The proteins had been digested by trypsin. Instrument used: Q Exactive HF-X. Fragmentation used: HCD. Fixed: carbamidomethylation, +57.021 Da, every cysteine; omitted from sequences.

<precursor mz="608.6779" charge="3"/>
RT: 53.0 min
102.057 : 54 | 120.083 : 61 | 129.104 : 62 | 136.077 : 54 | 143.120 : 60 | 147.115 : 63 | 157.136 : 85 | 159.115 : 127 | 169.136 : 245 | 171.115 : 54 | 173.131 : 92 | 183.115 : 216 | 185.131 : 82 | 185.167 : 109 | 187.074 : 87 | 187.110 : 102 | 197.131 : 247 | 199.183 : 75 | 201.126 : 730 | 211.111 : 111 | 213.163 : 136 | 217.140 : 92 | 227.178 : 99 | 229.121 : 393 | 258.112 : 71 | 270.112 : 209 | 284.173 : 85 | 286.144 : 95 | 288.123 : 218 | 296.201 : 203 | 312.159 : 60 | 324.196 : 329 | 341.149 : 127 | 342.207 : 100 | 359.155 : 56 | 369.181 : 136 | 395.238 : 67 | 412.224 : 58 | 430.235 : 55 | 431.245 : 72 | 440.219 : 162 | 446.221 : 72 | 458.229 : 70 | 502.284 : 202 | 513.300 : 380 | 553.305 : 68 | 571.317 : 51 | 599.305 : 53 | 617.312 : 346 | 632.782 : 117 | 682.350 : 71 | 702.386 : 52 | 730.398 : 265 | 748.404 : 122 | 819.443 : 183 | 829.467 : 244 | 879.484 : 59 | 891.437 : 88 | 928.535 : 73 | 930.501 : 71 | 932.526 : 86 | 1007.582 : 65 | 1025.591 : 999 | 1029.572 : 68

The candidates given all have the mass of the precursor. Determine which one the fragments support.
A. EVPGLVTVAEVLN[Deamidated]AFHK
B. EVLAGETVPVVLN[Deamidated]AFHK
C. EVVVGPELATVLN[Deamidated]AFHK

The peptide is EVLAGETVPVVLN[Deamidated]AFHK (B).

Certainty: confident
Peak assignments: 147.115 is y1, 284.173 is y2, 431.245 is y3, 502.284 is y4, 617.312 is y5, 730.398 is y6, 829.467 is y7, 928.535 is y8, 1025.591 is y9, 513.300 is y9(2+), 229.121 is b2, 342.207 is b3, 599.305 is b6, 129.104 is y1-H2O, 211.111 is b2-H2O, 324.196 is b3-H2O, 395.238 is b4-H2O, 682.350 is b7-H2O, 102.057 is a1, 201.126 is a2, 571.317 is a6, 157.136 is internal-LA-CO, 169.136 is internal-VP-CO, 185.131 is internal-LA, 185.167 is internal-VL-CO, 187.074 is internal-GE, 197.131 is internal-VP, 213.163 is internal-VL, 258.112 is internal-AGE, 270.112 is internal-GET-H2O, 288.123 is internal-GET, 296.201 is internal-VPV, 120.083 is Imm-F